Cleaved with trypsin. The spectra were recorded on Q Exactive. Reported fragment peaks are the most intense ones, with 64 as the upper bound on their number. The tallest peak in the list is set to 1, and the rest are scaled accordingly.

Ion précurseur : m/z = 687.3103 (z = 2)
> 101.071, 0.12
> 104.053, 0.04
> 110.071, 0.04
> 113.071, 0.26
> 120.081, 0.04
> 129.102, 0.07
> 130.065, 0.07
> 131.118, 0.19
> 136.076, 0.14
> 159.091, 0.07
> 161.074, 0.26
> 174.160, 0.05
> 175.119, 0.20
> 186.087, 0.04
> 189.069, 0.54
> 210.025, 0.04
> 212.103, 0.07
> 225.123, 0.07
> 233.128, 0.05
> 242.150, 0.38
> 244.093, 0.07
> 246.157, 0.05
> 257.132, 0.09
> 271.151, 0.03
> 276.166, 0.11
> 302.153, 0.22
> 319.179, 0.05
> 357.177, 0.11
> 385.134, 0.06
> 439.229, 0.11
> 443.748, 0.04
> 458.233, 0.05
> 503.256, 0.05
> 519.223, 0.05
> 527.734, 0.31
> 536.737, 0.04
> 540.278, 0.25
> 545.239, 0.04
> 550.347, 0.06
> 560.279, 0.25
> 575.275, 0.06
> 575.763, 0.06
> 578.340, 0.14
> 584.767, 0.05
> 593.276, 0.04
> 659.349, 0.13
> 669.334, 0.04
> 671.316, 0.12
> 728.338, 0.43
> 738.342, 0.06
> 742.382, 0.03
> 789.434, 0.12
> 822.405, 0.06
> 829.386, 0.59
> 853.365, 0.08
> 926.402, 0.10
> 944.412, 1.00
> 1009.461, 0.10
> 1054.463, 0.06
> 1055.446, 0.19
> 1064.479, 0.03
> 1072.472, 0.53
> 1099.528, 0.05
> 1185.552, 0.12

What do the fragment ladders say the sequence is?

The uncharged mass of the precursor at m/z 687.3103 (2+) is 1372.606 Da.

Stepping through the y ions from the C-terminus, beginning from water plus a proton (19.018):
y1 175.119: +156.101 = R
y2 276.166: +101.047 = T
y3 439.229: +163.063 = Y
y4 540.278: +101.049 = T
y5 671.316: +131.038 = M
y6 728.338: +57.022 = G
y7 829.386: +101.048 = T
y8 944.412: +115.026 = D
y9 1072.472: +128.060 = Q
y10 1185.552: +113.080 = L/I
Mass difference, last y ion to MH+: 188.06 = a gap (could be G + M, or S + T, in either order)

We read the b series from the N-terminus, starting from a proton (1.007):
b2 189.069: +188.062 = a gap (could be G + M, or S + T, in either order)
b3 302.153: +113.084 = L/I
b5 545.239: +243.086 = a gap (could be D + Q, or E + N, or G + W, in either order)

Partial sequence: {188.062}LQDTGMTYTR. Each L may be isoleucine.

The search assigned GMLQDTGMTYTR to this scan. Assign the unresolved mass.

GM weighs 188.062, for the gap of 188.062.
Whole peptide: calculated 1372.612 Da, measured 1372.606.

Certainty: near certain
Matched peaks:
* 101.071 = Imm-Q
* 104.053 = Imm-M
* 136.076 = Imm-Y
* 161.074 = a2+
* 175.119 = y1+
* 189.069 = b2+
* 242.150 = int LQ
* 244.093 = int QD
* 276.166 = y2+
* 302.153 = b3+
* 357.177 = int LQD
* 439.229 = y3+
* 527.734 = y9-H2O++
* 536.737 = y9++
* 540.278 = y4+
* 545.239 = b5+
* 584.767 = y10-NH3++
* 593.276 = y10++
* 671.316 = y5+
* 728.338 = y6+
* 829.386 = y7+
* 926.402 = y8-H2O+
* 944.412 = y8+
* 1054.463 = y9-H2O+
* 1055.446 = y9-NH3+
* 1072.472 = y9+
* 1185.552 = y10+